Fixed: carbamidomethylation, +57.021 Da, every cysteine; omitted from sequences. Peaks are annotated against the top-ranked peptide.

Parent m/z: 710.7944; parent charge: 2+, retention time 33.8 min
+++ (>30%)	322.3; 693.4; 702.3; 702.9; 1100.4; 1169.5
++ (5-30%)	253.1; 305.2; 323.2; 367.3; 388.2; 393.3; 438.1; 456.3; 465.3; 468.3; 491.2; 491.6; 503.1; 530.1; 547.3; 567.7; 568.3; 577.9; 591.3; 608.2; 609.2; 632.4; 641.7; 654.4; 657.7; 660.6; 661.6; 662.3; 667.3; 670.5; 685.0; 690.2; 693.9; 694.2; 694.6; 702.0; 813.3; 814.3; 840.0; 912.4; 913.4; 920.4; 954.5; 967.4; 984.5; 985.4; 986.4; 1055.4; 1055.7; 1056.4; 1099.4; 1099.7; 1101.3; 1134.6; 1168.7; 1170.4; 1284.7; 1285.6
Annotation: 322.3 y2; 813.3 y6; 912.4 y7; 1168.7 y10; 253.1 b2; 438.1 b4; 608.2 b6; 984.5 b9; 1099.4 b10; 305.2 y2-NH3; 491.2 b5-H2O; 591.3 b6-NH3; 967.4 b9-NH3; 702.0 p-H2O++
Peptide: HDGQAVTCDDFR
Reliability: 99%
Could also be: none in contention
Modifications: only the fixed ones
Molecular formula: C57H85N19O22S
Share of listed intensity explained: 21%
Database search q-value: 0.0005
From protein: Aminopeptidase N (AB1Y20_008908, A0AB34K2L6)
Organism: Prymnesium parvum
Measured neutral mass: 1419.574 Da
Residues the ladder does not order: H1-D2, G3-Q4, T7-D9, F11-R12

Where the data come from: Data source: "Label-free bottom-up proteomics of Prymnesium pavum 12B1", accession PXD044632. Biological source: Prymnesium parvum. The sample: strain: 12B1; material: lyophilized cell pellet; extract: tryptic peptides (urea/SDS lysate). Peptides were generated by digestion with trypsin. Fragmentation: CID; instrument: Orbitrap Fusion. MS2 resolution: low (0.5 m/z tolerance).